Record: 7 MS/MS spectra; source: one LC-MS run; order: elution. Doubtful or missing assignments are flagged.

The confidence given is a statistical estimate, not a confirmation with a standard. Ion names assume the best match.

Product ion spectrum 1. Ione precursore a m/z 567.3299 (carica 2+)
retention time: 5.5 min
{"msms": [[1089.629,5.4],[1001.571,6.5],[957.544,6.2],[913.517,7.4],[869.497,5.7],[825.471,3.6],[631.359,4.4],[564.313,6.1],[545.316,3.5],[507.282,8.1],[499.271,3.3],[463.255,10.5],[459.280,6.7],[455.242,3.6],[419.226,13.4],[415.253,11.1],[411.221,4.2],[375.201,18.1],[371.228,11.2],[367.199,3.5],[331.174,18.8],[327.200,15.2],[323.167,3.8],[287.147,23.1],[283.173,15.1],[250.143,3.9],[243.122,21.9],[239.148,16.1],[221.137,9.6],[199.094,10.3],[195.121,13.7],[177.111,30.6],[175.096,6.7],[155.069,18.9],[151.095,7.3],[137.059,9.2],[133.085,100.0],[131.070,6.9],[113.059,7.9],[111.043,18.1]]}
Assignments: no assignments
Likeliest peptide: unidentified

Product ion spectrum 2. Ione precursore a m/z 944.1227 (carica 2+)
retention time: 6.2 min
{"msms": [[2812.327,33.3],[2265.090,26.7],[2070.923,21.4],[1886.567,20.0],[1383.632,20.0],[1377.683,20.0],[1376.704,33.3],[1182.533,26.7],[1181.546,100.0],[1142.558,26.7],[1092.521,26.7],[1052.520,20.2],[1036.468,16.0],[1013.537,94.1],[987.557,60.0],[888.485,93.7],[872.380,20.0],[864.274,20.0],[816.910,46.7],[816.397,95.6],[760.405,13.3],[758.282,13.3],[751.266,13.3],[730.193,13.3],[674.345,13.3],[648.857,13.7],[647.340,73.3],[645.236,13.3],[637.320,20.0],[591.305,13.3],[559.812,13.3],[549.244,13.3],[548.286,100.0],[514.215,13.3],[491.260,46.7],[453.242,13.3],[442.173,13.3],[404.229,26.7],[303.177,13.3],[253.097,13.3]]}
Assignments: no assignments
Likeliest peptide: none found

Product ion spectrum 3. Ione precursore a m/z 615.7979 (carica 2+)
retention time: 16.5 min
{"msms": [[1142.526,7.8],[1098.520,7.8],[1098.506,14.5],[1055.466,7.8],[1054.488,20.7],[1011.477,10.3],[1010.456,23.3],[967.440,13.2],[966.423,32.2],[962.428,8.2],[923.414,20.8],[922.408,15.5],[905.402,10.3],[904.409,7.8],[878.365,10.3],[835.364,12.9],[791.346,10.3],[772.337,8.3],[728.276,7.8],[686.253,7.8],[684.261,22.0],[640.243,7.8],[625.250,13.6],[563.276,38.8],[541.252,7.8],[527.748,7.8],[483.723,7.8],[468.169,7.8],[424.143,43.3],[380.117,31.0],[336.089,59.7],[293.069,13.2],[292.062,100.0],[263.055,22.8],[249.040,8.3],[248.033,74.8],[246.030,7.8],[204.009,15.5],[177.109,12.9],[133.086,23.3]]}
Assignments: no assignments
Likeliest peptide: no confident match

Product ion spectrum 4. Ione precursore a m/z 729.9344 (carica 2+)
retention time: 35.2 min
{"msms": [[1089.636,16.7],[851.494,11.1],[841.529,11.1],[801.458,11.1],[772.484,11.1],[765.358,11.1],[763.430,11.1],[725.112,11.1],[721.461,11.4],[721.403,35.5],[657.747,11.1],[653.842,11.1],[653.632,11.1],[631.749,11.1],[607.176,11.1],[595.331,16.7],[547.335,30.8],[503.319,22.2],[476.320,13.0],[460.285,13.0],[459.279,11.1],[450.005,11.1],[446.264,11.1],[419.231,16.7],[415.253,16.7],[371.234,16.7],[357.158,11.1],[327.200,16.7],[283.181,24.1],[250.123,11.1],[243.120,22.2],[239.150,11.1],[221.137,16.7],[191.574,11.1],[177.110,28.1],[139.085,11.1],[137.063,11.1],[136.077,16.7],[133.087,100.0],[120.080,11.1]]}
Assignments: no assignments
Likeliest peptide: unidentified

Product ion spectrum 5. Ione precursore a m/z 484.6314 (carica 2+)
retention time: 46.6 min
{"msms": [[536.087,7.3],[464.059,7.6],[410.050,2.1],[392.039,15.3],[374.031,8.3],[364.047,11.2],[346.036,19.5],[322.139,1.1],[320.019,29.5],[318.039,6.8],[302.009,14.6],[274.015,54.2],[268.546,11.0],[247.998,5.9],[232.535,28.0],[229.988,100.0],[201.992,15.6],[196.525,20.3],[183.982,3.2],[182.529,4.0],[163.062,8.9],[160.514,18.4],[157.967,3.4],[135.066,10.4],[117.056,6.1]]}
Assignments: no assignments
Likeliest peptide: unassigned

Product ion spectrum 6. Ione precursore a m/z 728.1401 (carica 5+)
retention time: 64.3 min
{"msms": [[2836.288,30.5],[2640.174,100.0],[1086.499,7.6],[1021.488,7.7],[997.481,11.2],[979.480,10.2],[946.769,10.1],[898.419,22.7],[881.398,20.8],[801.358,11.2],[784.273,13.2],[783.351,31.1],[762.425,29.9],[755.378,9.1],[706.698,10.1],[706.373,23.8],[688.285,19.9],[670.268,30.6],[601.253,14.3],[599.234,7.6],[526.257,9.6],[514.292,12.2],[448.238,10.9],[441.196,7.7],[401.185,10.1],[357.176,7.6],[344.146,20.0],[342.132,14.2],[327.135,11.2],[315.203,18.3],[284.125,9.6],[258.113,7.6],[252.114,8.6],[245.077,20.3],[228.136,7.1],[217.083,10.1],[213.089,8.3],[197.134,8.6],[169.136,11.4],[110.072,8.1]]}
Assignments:
315.203 → y(3) +PAK
762.425 → y(7)
1021.488 → y(18)^2+
2640.174 → y(23)
2836.288 → y(25) +PV
245.077 → b(2) +DE
344.146 → b(3) +V
601.253 → b(5) +QE
688.285 → b(6) +S
801.358 → b(7) +I
898.419 → b(8) +P
997.481 → b(9) +V
670.268 → b(6)-H2O
783.351 → b(7)-H2O
881.398 → b(8)-NH3
979.480 → b(9)-H2O
217.083 → a(2)
213.089 → int PD
228.136 → int VQ
342.132 → int PDE
357.176 → int EVQ
441.196 → int VPDE
599.234 → int PDEQE
110.072 → Imm-H
Likeliest peptide: DEVQESIPVPDEQEASEDHDEVM[+15.9949]LHPVHNPAK
Confidence: highly likely
Matched intensity: 73%; Bond coverage: 10 of 31; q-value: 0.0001

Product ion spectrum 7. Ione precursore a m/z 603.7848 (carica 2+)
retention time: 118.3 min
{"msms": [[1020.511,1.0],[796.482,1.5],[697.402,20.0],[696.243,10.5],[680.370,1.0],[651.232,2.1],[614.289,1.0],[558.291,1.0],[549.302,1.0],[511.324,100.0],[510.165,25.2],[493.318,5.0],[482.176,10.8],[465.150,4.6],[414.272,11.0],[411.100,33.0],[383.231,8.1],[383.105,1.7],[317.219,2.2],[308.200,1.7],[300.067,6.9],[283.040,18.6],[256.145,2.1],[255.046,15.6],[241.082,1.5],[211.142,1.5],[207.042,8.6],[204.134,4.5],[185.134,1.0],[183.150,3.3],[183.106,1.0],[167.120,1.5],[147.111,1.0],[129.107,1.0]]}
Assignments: no assignments
Likeliest peptide: no peptide assigned

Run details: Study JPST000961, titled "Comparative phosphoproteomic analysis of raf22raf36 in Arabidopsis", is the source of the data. The sample under study is from Arabidopsis thaliana. The study examines how the Raf-like kinases Raf36 and Raf22, which act downstream of SnRK2 kinases, shape abscisic acid (ABA) signalling in Arabidopsis. Phosphoproteomes of wild-type and raf22raf36-1 double mutant plants were compared to find proteins phosphorylated downstream of these kinases. The enzyme used for digestion was trypsin. The peptides were measured on TripleTOF 5600.